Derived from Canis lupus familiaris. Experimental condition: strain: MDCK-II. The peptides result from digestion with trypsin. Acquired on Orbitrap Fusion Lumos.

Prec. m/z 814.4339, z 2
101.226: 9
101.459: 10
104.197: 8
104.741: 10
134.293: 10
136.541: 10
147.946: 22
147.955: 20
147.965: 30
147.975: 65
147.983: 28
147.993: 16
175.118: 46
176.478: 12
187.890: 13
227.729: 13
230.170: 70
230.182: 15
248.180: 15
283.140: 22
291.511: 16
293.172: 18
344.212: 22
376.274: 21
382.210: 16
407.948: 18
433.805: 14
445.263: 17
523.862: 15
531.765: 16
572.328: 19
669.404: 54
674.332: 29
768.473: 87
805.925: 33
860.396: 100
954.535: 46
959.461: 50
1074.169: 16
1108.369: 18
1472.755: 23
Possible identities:
  (+229.16)-NTNDADVPQGVIR (0.99)
Modified residues: a TMT 6/10/11-plex tag on the N-terminus
Backbone bonds with an ion: 6 of 12
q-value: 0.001
Source protein: Rho GTPase-activating protein 18 (ARHGAP18, A0A8C0PTZ3)
Position in protein: 567-579
Species: Canis lupus
Stretches of unproven order: N3-D4, A5-D6, P8-I12
Fragment matches: y1 = 175.118, cleaved tag = 230.170, int PQG = 283.140, b1 = 344.212, int VPQG = 382.210, b2 = 445.263, y6 = 669.404, b4 = 674.332, y7 = 768.473, precursor-NH3++ = 805.925, b6 = 860.396, y9 = 954.535, b7 = 959.461